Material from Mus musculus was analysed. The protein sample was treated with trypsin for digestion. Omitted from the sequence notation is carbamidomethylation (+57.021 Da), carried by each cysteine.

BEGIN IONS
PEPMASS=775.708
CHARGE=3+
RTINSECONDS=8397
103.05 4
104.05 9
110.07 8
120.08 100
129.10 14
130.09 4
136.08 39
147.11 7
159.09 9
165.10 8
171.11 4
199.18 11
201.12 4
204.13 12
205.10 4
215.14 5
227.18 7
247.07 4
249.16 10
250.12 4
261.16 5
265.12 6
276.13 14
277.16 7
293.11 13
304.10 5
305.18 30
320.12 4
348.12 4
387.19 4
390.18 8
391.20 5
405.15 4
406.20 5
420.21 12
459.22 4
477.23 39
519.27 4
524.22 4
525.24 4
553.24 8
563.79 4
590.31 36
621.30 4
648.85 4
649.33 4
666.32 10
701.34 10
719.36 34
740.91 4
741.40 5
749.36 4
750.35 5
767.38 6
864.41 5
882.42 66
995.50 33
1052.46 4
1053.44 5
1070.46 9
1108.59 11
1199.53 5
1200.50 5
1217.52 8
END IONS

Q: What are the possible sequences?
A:
  FQNYLTMDGFLLYELGDTGK, 0.99

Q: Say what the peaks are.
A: 120.08 = imm F, 882.42 = y8, 136.08 = imm Y, 477.23 = y5, 590.31 = y6, 719.36 = y7, 995.50 = y9, 305.18 = y3, 276.13 = b2, 129.10 = y1-H2O, 293.11 = internal YE, 420.21 = y4, 204.13 = y2, 1108.59 = y10, 199.18 = internal LL-CO, 701.34 = y7-H2O, 666.32 = b5, 1070.46 = b9, 104.05 = imm M, 553.24 = b4, 1217.52 = b10, 390.18 = b3, 147.11 = y1, 227.18 = internal LL, 767.38 = b6, 265.12 = internal YE-CO, 1200.50 = b10-NH3, 215.14 = internal LT, 391.20 = internal NYL, 864.41 = y8-H2O, 1199.53 = b10-H2O, 750.35 = b6-NH3, 304.10 = internal MDG, 348.12 = internal TMD, 459.22 = y5-H2O, 749.36 = b6-H2O, 525.24 = a4, 247.07 = internal MD, 387.19 = internal LGDT, 320.12 = internal DGF, 171.11 = internal LG, 130.09 = y1-NH3